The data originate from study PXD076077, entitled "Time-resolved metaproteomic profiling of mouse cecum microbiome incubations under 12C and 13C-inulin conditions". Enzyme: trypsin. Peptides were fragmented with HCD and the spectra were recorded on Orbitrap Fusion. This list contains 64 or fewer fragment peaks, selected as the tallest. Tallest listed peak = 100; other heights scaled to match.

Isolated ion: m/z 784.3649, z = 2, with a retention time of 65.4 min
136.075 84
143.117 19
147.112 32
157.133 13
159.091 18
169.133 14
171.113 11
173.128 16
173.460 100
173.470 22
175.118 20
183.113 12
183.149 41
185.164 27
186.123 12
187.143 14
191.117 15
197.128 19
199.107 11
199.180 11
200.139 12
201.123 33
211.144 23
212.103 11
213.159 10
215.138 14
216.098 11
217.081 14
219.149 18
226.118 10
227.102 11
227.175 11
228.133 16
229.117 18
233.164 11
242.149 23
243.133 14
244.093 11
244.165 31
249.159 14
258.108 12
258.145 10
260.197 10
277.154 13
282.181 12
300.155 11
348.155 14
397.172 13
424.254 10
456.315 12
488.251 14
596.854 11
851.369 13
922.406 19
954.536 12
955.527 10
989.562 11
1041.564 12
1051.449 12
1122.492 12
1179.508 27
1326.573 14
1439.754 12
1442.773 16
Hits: {"AGIFGAEAWTEEMR": 0.90}
Molecular formula: C69H102N18O22S; Error: +1.0 ppm; Precursor neutral mass: 1566.715 Da
Interpreted peaks:
y1: 175.118
y6: 851.369
y7: 922.406
y8: 1051.449
y9: 1122.492
y10: 1179.508
y11: 1326.573
b3: 242.149
W immonium: 159.091